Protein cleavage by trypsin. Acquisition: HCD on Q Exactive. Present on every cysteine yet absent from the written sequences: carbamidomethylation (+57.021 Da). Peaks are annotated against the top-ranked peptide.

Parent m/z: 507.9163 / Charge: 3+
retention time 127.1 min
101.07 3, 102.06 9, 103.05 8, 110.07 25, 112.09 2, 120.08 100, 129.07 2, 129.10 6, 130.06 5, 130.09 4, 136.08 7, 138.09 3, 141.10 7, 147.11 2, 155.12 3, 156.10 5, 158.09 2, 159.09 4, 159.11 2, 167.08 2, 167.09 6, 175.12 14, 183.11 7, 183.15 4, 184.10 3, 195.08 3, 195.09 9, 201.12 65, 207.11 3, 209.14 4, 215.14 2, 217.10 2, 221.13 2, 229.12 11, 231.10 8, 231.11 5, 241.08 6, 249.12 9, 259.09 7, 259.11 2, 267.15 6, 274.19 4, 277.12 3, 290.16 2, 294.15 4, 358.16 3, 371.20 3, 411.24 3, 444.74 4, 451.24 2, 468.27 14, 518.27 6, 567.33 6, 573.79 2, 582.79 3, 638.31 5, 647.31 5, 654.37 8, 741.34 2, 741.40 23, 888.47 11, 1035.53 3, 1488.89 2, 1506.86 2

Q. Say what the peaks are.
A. 102.06 imm(E), 110.07 imm(H), 112.09 imm(R-NH3), 120.08 imm(F), 158.09 y1-NH3, 167.09 int GH-CO, 175.12 y1, 195.09 int GH, 201.12 a2, 229.12 b2, 231.10 int EE-CO, 241.08 int EE-H2O, 249.12 int EF-CO, 259.09 int EE, 259.11 int EF-H2O, 274.19 y2, 277.12 int EF, 294.15 int VGH, 358.16 b3, 371.20 y7(2+), 411.24 y3, 444.74 y8(2+), 451.24 y4-NH3, 468.27 y4, 518.27 y9(2+), 567.33 y5, 573.79 y10-H2O(2+), 582.79 y10(2+), 638.31 y11-H2O(2+), 647.31 y11(2+), 654.37 y6, 741.40 y7, 888.47 y8, 1035.53 y9

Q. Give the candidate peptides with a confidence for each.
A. DLEEFFSSVGHVR (prob. 0.99)

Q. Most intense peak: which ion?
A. m/z 120.08 = imm(F); the immonium ion of phenylalanine.

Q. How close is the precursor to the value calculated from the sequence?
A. The expected m/z is 507.9159, making the error +0.7 ppm.

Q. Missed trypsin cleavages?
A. It has none.